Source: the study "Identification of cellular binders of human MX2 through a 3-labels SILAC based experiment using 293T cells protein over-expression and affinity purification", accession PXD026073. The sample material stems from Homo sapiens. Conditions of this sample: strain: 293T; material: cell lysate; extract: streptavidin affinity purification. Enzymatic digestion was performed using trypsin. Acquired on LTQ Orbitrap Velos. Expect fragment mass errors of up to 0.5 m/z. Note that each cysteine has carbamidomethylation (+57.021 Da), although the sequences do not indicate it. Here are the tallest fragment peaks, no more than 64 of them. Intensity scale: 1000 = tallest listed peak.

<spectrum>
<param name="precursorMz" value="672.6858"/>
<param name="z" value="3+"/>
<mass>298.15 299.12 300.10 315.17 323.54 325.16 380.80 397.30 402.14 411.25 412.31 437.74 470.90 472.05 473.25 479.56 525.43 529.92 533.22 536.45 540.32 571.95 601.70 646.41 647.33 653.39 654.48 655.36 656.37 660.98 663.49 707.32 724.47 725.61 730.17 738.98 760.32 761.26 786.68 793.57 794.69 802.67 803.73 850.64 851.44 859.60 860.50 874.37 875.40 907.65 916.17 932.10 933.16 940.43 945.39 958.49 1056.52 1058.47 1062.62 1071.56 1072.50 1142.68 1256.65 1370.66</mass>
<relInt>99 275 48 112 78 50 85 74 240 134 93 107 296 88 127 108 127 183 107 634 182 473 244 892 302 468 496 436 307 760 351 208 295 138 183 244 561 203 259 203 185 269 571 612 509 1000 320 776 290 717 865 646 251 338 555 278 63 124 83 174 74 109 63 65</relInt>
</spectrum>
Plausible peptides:
1. NAIQLLASFLANNPFSCK(+8.01)	0.99
Mods: a heavy SILAC label on K18
Theoretical neutral mass: 2015.0390 Da
Explained intensity: 55%
Bond coverage: 12 of 17
Species: Homo sapiens
Observed mass: 2015.036 Da
Order not fixed by the main ion series: N1-A2, Q4-L5, S8-F9, P14-F15, C17-K18
Fragment assignments:
859.60 → y15²⁺
646.41 → y5
916.17 → y16²⁺
874.37 → y7
536.45 → b10²⁺
760.32 → y6
945.39 → y8
571.95 → b11²⁺
653.39 → b6
647.33 → y5 M+1
470.90 → b9-H2O²⁺
724.47 → b7
875.40 → y7 M+1
958.49 → b9
299.12 → b3
738.98 → y13²⁺
402.14 → y3
707.32 → b7-NH3
761.26 → y6 M+1
529.92 → y9²⁺
540.32 → b5
1071.56 → b10
725.61 → b7 M+1
473.25 → y8²⁺
1058.47 → y9
315.17 → y2
1142.68 → b11
437.74 → y7²⁺
298.15 → y2-NH3
380.80 → y6²⁺
323.54 → y5²⁺
1072.50 → b10 M+1
1370.66 → b13
1256.65 → b12